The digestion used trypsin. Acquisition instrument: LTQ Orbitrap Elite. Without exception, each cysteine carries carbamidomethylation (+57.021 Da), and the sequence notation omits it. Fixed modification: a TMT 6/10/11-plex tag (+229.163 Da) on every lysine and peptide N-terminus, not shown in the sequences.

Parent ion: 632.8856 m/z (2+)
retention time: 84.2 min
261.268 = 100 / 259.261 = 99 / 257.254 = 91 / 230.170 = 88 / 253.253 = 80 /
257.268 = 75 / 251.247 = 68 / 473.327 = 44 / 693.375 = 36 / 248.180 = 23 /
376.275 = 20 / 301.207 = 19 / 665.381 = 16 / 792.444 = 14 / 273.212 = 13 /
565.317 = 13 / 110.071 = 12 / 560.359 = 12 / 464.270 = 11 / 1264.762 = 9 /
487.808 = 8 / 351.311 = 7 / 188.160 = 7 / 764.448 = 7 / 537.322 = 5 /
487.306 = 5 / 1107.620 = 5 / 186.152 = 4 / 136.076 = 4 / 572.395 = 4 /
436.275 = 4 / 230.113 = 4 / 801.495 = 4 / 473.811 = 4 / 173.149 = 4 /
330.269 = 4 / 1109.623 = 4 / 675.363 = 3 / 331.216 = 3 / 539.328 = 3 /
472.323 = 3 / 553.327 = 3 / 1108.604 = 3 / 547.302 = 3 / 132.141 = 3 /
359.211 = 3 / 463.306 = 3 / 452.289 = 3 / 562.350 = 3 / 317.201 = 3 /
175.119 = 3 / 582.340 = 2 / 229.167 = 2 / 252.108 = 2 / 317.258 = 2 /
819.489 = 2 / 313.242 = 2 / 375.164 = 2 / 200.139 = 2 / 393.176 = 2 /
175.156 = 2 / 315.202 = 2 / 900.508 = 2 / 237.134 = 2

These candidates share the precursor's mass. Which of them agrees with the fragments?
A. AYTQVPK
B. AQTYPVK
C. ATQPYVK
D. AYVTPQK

Answer: A, AYTQVPK.

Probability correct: 0.98
Annotated peaks: y1 (376.275) | y2 (473.327) | y3 (572.395) | y5 (801.495) | b1 (301.207) | b2 (464.270) | b3 (565.317) | b4 (693.375) | b5 (792.444) | b3-18 (547.302) | b4-18 (675.363) | a1 (273.212) | a2 (436.275) | a3 (537.322) | a4 (665.381) | a5 (764.448) | prec (1264.762) | Imm-Y (136.076) | cleaved tag (230.170)